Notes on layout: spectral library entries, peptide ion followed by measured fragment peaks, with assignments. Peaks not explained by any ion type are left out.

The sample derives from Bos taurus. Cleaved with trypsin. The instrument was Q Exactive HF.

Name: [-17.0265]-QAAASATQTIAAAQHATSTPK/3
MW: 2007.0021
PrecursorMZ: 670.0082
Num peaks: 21
226.1174 34 a(3)+
230.1133 48 internal TQ
244.1648 51 y(2)+
254.1135 100 b(3)+
297.1552 59 a(4)+
325.1497 96 b(4)+
394.1709 58 b(5)-H2O+
412.1851 22 b(5)+
541.7794 31 y(11)++
648.8464 60 y(13)++
704.3599 27 y(14)-NH3++
741.3865 34 y(7)+
763.3983 65 y(15)++
798.9147 23 y(16)++
833.4297 32 y(17)-H2O++
842.4242 42 y(17)++
940.4821 60 y(9)+
1011.5205 42 y(10)+
1082.5553 90 y(11)+
1195.6470 35 y(12)+
1296.6892 36 y(13)+
Posterior probability: 99%